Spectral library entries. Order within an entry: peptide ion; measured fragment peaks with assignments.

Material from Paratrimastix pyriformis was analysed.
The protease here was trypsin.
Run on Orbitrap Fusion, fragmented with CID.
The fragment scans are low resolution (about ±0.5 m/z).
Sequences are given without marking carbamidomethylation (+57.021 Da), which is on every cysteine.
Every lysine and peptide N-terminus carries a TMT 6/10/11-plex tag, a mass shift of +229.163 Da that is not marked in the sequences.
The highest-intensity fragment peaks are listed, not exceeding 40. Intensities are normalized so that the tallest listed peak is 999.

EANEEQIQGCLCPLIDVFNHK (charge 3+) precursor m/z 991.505
[513.18,242]
[586.75,262] (b8++)
[615.06,581]
[647.93,396]
[656.30,848]
[673.23,252] (b4)
[674.11,236]
[774.29,425] (y4)
[802.20,226]
[803.23,263]
[873.36,472] (y12++)
[882.52,236]
[898.01,327]
[913.05,459]
[930.28,661]
[931.50,296]
[944.15,457]
[949.18,363]
[956.53,494]
[965.18,269]
[966.25,273]
[970.39,498]
[972.99,230]
[976.11,527]
[1043.67,762] (b7)
[1044.56,238] (b7 isotope)
[1101.76,240] (y7)
[1171.70,490] (b8)
[1172.64,402] (b8 isotope)
[1224.43,531]
[1277.65,260]
[1295.11,253]
[1311.94,999] (y9)
[1312.89,516] (y9 isotope)
[1343.50,350]
[1409.79,264]
[1472.06,554] (y10)
[1501.71,230] (b11)
[1502.97,256]
[1662.77,235]
Estimated confidence: 99%

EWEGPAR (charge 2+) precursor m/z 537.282
[175.17,95] (y1)
[230.24,80]
[326.25,58] (y3-NH3)
[331.28,70] (a1)
[359.16,203] (b1)
[383.20,100] (y4-NH3)
[400.18,999] (y4)
[401.11,48] (y4 isotope)
[402.25,359]
[460.12,95]
[461.12,51]
[487.54,48]
[504.16,78]
[510.95,62]
[515.69,180]
[516.44,82]
[517.22,89] (a2)
[519.16,59]
[519.99,96]
[522.31,135]
[525.63,103]
[526.45,94]
[528.49,262] (precursor-H2O++)
[531.40,76]
[545.25,92] (b2)
[585.29,68]
[646.33,104] (a3)
[674.30,959] (b3)
[675.31,56] (b3 isotope)
[713.40,52] (b4-H2O)
[715.29,244] (y6)
[731.33,261] (b4)
[844.46,76]
[871.41,74] (a6)
[899.49,242] (b6)
[901.08,56]
[915.44,118]
[916.40,101]
[918.34,162]
[919.34,183]
Estimated confidence: 95%

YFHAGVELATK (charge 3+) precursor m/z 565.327
[230.29,181]
[273.28,81]
[301.30,342]
[339.22,55] (b3++)
[372.31,123]
[374.74,91] (b4++)
[376.35,225] (y1)
[377.49,34] (y1 isotope)
[400.34,495]
[403.34,220] (b5++)
[418.34,83]
[438.75,202]
[452.81,278] (b6++)
[477.29,471] (y2)
[478.33,30] (y2 isotope)
[500.27,29]
[503.37,64]
[509.40,30] (y8++)
[516.15,29]
[517.25,999] (b7++)
[517.99,151]
[530.35,63] (y3-H2O)
[540.12,64]
[547.29,54]
[548.36,475] (y3)
[549.49,90] (y3 isotope)
[553.39,86]
[556.57,65]
[559.25,428] (precursor-H2O+++)
[573.83,358] (b8++)
[609.31,672] (b9++)
[610.13,117]
[613.06,52]
[648.86,33]
[650.88,131] (b10-H2O++)
[659.91,197] (b10++)
[661.47,220] (y4)
[677.30,123] (b3)
[772.56,56] (y5-H2O)
[790.54,136] (y5)
Estimated confidence: 99%

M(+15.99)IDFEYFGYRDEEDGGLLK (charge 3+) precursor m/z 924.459
[376.30,44] (y1)
[541.41,34]
[706.46,23] (b9++)
[716.55,84] (y5)
[725.76,33]
[751.71,25]
[757.56,29]
[784.58,23] (b10++)
[805.50,27]
[806.43,27]
[809.91,41]
[819.31,39]
[831.60,23] (y6)
[841.78,24]
[846.89,23]
[853.20,29]
[891.77,57]
[892.44,54]
[903.26,999]
[904.43,64]
[905.23,40]
[906.76,73]
[912.48,97]
[915.24,29]
[938.85,23]
[945.97,35] (y14++)
[973.09,25]
[996.23,56]
[996.99,42]
[1018.95,31]
[1028.39,70] (b14++)
[1029.07,41]
[1071.80,39]
[1084.21,88] (y16++)
[1089.53,29] (y8)
[1141.69,52] (y17++)
[1190.20,86]
[1228.20,27]
[1276.95,36]
[1308.72,41]
Estimated confidence: 99%

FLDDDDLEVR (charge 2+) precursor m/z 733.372
[230.23,62]
[257.22,47] (y2-NH3)
[274.31,429] (y2)
[349.25,53] (a1)
[377.22,120] (b1)
[490.34,73] (b2)
[516.26,780] (y4)
[517.24,60] (y4 isotope)
[589.56,26]
[605.41,539] (b3)
[614.22,29] (y5-NH3)
[631.31,429] (y5)
[632.43,35] (y5 isotope)
[704.81,39]
[712.18,39]
[720.36,364] (b4)
[721.67,51]
[724.32,147] (precursor-H2O++)
[746.33,242] (y6)
[835.39,437] (b5)
[836.55,35] (b5 isotope)
[861.46,438] (y7)
[899.55,55]
[949.53,29]
[950.50,999] (b6)
[951.96,32]
[976.37,94] (y8)
[1063.58,105] (b7)
[1089.61,166] (y9)
[1164.64,31] (a8)
[1192.66,677] (b8)
[1193.73,77] (b8 isotope)
[1236.67,66]
[1291.77,103] (b9)
[1293.78,38]
[1307.79,59]
[1308.72,52]
[1309.71,31]
[1310.76,82]
[1311.75,128]
Estimated confidence: 99%